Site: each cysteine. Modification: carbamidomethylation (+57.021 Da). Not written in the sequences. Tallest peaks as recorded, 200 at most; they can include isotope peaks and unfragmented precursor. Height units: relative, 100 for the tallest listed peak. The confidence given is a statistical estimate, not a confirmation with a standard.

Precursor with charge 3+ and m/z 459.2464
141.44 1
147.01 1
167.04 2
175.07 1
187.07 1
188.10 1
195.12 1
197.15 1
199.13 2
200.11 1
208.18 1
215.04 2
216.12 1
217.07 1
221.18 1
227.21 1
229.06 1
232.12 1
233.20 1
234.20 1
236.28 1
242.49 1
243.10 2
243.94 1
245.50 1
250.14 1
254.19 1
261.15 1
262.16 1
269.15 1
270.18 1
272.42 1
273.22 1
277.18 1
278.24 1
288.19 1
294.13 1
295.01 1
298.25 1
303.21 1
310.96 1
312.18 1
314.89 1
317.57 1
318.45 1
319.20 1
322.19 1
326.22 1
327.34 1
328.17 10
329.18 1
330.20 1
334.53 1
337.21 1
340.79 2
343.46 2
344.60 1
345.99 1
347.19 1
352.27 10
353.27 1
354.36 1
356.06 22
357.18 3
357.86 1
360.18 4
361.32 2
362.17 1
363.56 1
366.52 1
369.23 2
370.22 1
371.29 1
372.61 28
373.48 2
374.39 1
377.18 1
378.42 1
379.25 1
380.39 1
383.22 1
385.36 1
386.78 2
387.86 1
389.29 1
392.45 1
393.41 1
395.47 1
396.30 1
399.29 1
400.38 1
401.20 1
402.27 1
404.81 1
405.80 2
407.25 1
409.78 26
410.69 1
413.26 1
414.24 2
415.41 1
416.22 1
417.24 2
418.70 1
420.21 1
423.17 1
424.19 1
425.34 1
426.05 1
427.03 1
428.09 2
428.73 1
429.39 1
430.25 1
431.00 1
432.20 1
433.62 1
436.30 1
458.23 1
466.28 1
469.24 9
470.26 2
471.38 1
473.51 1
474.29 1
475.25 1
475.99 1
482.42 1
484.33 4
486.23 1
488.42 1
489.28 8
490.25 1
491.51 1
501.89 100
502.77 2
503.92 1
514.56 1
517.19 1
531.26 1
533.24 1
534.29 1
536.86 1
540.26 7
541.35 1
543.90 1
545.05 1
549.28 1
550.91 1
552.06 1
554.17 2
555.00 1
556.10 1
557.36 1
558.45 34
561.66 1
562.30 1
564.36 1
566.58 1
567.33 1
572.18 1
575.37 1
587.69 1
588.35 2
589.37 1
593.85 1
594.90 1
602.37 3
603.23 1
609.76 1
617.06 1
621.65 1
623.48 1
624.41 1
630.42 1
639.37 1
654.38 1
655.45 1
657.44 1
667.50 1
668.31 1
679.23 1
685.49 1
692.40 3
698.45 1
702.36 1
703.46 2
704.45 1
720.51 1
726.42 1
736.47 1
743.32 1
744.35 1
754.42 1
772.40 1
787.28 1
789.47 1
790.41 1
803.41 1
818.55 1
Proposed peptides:
1. EMILADTLEGRK [99%]
Formula: C58H102N16O20S
Precursor mass error: -0.2 ppm
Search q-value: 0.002
From protein: pyruvate, phosphate dikinase (TCDM_00696, V5BBD4)
Protein's organism: Trypanosoma cruzi
Observed mass: 1374.717 Da
Order not fixed by the main ion series: E1-M2, L4-A5, G10-K12
Annotated peaks:
| m/z | ion |
|---|---|
| 360.18 | y3 |
| 489.28 | y4 |
| 602.37 | y5 |
| 352.27 | y6 2+ |
| 409.78 | y7 2+ |
| 501.89 | y9 2+ |
| 558.45 | y10 2+ |
| 372.61 | y10 3+ |
| 356.06 | b3-H2O |
| 469.24 | b4-H2O |
| 540.26 | b5-H2O |
| 328.17 | b6-H2O 2+ |
| 357.18 | b3-H2O M+1 |
| 470.26 | b4-H2O M+1 |
| 490.25 | y4 M+1 |
| 541.35 | b5-H2O M+1 |
| 603.23 | y5 M+1 |

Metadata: The sample was obtained from Trypanosoma cruzi Dm28c. Sample details: strain: Dm28c; treatment: pull-down bait TcSub2. enzyme=trypsin. Tandem mass spectra were obtained on LTQ Orbitrap XL ETD. Fragment masses are of low resolution, good to about 0.5 m/z.